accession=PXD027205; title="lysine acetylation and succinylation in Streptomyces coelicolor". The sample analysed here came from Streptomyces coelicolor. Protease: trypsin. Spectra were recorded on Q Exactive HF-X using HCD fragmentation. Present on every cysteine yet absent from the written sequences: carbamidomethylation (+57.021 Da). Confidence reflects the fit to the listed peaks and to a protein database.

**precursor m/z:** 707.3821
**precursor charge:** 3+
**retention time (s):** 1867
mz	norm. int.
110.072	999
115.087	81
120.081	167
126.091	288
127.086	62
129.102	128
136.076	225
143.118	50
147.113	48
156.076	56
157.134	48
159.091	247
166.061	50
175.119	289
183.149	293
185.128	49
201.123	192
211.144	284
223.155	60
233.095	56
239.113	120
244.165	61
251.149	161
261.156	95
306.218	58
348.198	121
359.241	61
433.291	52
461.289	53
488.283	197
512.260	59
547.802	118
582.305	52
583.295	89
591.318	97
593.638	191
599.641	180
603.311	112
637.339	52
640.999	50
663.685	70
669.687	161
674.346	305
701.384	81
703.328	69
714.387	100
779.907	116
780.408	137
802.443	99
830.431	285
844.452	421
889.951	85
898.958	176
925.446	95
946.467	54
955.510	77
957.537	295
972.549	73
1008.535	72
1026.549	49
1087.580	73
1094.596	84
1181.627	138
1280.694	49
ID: LPLHTMFVSHLK[+42.0106]ADELAR
Probability: 99%
Modifications: acetylation on K12
Calculated mass: 2119.1248 Da
Precursor mass error: -0.2 ppm
Intensity explained: 74%
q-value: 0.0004
Observed mass: 2119.124 Da
Order taken from the database: L16-A17
Peak identities: imm. H = 110.072, imm. F = 120.081, imm. K(ac)-NH3 = 126.091, imm. K(ac) = 143.118, int LA-CO = 157.134, y1 = 175.119, a2 = 183.149, int LA = 185.128, b2 = 211.144, int LH-CO = 223.155, int TM = 233.095, int HT = 239.113, int LH = 251.149, b3-H2O = 306.218, y3 = 359.241, a4 = 433.291, b4 = 461.289, y4 = 488.283, y9++ = 547.802, b10++ = 582.305, y10++ = 591.318, y15+++ = 599.641, y5 = 603.311, y16+++ = 637.339, y17+++ = 669.687, y6 = 674.346, precursor-H2O+++ = 701.384, y12++ = 714.387, y13++ = 779.907, y13++ M+1 = 780.408, y14++ = 830.431, y7 = 844.452, y15-H2O++ = 889.951, y15++ = 898.958, y16++ = 955.510, y8 = 957.537, b9-H2O = 1008.535, b9 = 1026.549, y9 = 1094.596, y10 = 1181.627, y11 = 1280.694